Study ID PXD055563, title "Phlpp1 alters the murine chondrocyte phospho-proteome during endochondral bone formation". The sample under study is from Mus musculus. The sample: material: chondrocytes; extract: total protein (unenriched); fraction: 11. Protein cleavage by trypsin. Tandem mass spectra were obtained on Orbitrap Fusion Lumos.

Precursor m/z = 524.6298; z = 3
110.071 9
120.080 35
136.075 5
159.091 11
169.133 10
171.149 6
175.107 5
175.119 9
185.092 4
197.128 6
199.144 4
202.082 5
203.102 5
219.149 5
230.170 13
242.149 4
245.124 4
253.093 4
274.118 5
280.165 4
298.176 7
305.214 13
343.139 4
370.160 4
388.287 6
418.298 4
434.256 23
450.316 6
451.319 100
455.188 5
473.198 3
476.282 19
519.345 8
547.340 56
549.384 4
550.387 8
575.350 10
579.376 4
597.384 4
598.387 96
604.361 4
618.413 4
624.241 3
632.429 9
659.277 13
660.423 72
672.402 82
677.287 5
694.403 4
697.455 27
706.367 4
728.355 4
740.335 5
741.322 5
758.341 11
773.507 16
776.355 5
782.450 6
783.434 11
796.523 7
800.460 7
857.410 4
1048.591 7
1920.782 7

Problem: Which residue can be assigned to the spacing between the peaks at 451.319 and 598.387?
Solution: The spacing of 147.068 matches phenylalanine (F), whose residue mass is 147.068.

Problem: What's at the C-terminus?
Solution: Lysine, written K.

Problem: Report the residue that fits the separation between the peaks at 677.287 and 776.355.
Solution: Spacing 99.068 -> valine (V), residue mass 99.068.

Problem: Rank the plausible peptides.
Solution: TTNSSWVVVFK(+304.21) - very high

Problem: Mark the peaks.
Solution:
m/z 120.080: imm. F
m/z 159.091: imm. W
m/z 175.107: a2+
m/z 185.092: b2-H2O+
m/z 203.102: b2+
m/z 305.214: whole tag
m/z 451.319: y1+
m/z 473.198: b5-H2O+
m/z 598.387: y2+
m/z 659.277: b6-H2O+
m/z 677.287: b6+
m/z 697.455: y3+
m/z 758.341: b7-H2O+
m/z 776.355: b7+
m/z 796.523: y4+
m/z 857.410: b8-H2O+